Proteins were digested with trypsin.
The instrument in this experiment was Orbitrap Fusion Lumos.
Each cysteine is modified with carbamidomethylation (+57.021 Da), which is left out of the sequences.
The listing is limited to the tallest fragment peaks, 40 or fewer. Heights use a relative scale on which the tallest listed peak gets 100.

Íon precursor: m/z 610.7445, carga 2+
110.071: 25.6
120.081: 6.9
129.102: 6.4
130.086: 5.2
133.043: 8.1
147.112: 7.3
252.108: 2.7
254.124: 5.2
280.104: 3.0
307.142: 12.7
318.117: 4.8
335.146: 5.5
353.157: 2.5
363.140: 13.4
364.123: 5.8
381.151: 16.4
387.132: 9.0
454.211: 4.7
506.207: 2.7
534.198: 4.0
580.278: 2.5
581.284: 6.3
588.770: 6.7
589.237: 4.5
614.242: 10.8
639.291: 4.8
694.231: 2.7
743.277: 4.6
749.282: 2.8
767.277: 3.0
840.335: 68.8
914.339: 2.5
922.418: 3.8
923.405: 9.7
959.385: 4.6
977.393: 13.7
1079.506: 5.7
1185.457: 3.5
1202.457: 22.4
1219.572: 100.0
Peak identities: y1 147.112; y2 307.142; y3 454.211; y4 614.242; y5 743.277; y6 840.335; y7 977.393; b3 381.151; b6 767.277; b7 914.339; y1-H2O 129.102; y1-NH3 130.086; y7-H2O 959.385; b3-H2O 363.140; b3-NH3 364.123; b5-H2O 589.237; a3 353.157; int NH 252.108; int PEC 387.132; int PECF 534.198; int PECFC 694.231; immonium H 110.071; immonium F 120.081; immonium C(cam) 133.043
First choice: ENHPECFCK
Confidence: 99%
Could also be: none found
Modified residues: only the fixed ones
Molecular formula: C50H73N15O17S2
Theoretical neutral mass: 1219.4750 Da
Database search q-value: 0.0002
Observed mass: 1219.474 Da
Residues whose order the peaks leave open: E1-N2